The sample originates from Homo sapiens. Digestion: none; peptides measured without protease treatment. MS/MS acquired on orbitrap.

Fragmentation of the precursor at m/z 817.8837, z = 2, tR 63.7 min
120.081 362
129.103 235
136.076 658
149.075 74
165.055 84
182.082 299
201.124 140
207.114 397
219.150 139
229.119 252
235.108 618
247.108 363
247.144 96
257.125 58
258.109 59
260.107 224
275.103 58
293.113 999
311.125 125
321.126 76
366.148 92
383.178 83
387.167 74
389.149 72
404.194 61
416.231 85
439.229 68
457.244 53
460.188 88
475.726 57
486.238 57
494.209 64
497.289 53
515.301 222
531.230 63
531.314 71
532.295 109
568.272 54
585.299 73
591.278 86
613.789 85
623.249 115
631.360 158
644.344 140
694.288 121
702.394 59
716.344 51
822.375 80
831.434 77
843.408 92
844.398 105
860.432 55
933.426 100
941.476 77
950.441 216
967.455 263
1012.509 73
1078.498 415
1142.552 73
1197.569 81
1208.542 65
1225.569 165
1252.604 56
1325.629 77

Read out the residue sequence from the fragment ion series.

Precursor neutral mass is 1633.753 Da (m/z 817.8837, charge state 2+).

y ions, from the C-terminus, starting at water plus a proton (19.018):
y1 182.082: +163.064 = Y
y2 311.125: +129.043 = E
y? 941.476: +630.351 = residues not identified by this step
y? 1012.509: +71.033 = A
Last y ion to MH+: 622.25 = residues not identified by this step

b ladder from the N-terminus, baseline proton = 1.007:
b2 235.108: +234.101 = a gap consistent with A + Y, or F + S, or H + P
b3 366.148: +131.040 = M
b4 494.209: +128.061 = Q
b5 623.249: +129.040 = E
b6 694.288: +71.039 = A
b7 822.375: +128.087 = K
b8 950.441: +128.066 = Q
b9 1078.498: +128.057 = Q
b10 1225.569: +147.071 = F
MH+ less water exceeds the last b ion by 391.18, corresponding to residues not identified by this step

Across the two ladders, b 1225.569 to the complement of y 311.125: 99.07 = V

These steps get as far as [234.101]MQEAKQQFVEY, leaving the gaps open.

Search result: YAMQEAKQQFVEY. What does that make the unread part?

Gap 234.101 -> YA (234.100)
Calculated mass 1633.745 Da; observed 1633.753 Da.

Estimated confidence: high
Peak labels: Imm-F (120.081) | Imm-Y (136.076) | y1 (182.082) | int. VE-CO (201.124) | a2 (207.114) | int. FV-CO (219.150) | int. VE (229.119) | b2 (235.108) | int. FV (247.144) | int. QQ (257.125) | int. QE (258.109) | int. MQ (260.107) | y2-H2O (293.113) | y2 (311.125) | b3 (366.148) | int. MQE (389.149) | int. QQF (404.194) | int. QEAK (457.244) | int. AMQE (460.188) | b8++ (475.726) | b4 (494.209) | b5 (623.249) | b6 (694.288) | b7 (822.375) | b8-NH3 (933.426) | y7 (941.476) | b8 (950.441) | y8 (1012.509) | b9 (1078.498) | a10 (1197.569) | b10-NH3 (1208.542) | b10 (1225.569) | y10-NH3 (1252.604)